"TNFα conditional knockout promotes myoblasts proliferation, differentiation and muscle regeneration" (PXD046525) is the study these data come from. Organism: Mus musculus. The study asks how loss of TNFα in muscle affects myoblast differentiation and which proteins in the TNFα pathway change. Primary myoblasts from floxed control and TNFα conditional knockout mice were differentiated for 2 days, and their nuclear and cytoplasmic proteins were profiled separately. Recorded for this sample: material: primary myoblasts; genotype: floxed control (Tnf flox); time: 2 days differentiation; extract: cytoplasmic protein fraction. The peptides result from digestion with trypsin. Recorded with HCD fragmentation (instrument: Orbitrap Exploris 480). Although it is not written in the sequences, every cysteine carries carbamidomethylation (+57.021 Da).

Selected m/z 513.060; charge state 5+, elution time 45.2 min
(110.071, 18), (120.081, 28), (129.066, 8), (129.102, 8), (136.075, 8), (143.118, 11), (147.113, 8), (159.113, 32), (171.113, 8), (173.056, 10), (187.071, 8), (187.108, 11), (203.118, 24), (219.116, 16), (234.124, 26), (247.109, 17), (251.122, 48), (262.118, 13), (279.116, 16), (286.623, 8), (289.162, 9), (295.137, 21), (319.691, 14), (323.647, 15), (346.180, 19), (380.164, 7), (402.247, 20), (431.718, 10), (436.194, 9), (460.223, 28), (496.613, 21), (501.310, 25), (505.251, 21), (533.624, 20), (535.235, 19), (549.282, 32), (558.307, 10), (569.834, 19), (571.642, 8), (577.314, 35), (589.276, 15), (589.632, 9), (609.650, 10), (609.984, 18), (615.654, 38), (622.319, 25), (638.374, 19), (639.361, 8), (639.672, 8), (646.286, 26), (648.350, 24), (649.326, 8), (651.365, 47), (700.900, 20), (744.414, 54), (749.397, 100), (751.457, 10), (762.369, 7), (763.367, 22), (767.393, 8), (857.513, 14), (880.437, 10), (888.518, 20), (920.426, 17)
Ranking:
1. M(+15.99)VVNEGADGGQSVYHIHLHVLGGR	near certain, 99%
Matched intensity: 45%
Cleavages seen: 16 of 23
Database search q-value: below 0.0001
From protein: Adenosine 5'-monophosphoramidase HINT1 (Hint1, P70349)
Position in protein: 96-119
Taxon: Mus musculus
Order not fixed by the main ion series: M1-V2, E5-G6, G10-Q11, H15-I16, H19-V20, G22-R24
Matched peaks: 289.162 y3, 402.247 y4, 638.374 y6, 319.691 y6(2+), 751.457 y7, 888.518 y8, 569.834 y10(2+), 651.365 y11(2+), 700.900 y12(2+), 744.414 y13(2+), 496.613 y13(3+), 558.307 y15(3+), 577.314 y16(3+), 615.654 y17(3+), 247.109 b2, 346.180 b3, 460.223 b4, 646.286 b6, 219.116 a2, 129.066 internal-GA, 143.118 internal-LG-28, 159.113 internal-SV-28, 171.113 internal-LG, 173.056 internal-DG, 187.071 internal-EG, 187.108 internal-SV, 110.071 immonium H, 136.075 immonium Y